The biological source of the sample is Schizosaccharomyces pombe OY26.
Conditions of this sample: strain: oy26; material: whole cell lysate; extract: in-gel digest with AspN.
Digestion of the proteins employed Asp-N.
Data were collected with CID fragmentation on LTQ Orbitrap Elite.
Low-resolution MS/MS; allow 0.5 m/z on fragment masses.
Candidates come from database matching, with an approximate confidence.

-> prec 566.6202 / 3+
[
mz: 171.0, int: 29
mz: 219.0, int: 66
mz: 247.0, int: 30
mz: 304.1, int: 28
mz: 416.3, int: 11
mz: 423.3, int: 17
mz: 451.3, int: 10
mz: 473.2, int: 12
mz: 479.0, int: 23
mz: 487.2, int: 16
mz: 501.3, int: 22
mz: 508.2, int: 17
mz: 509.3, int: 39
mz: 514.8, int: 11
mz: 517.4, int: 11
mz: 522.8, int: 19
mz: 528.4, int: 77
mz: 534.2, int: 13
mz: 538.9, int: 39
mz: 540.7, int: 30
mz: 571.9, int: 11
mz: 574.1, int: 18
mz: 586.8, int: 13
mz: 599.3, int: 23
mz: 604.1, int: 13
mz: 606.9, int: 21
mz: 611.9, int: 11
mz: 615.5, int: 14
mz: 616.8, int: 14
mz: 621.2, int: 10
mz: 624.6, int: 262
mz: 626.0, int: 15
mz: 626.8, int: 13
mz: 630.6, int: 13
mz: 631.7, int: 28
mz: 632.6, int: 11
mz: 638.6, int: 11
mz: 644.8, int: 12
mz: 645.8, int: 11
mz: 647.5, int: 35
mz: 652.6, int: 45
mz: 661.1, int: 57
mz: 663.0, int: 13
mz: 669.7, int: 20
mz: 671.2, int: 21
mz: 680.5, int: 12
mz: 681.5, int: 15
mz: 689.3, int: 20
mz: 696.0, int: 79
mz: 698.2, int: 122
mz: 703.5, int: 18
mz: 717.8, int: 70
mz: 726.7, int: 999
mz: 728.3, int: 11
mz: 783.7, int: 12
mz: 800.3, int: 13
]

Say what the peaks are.
* 624.6 = y10++
* 698.2 = y11++ +F
* 726.7 = y12++ +G
* 247.0 = b2 +DM
* 304.1 = b3 +G
* 219.0 = a2

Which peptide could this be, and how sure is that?
* DMGFTAFKFQQHKI (0.99)

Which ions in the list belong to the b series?
b2 and b3.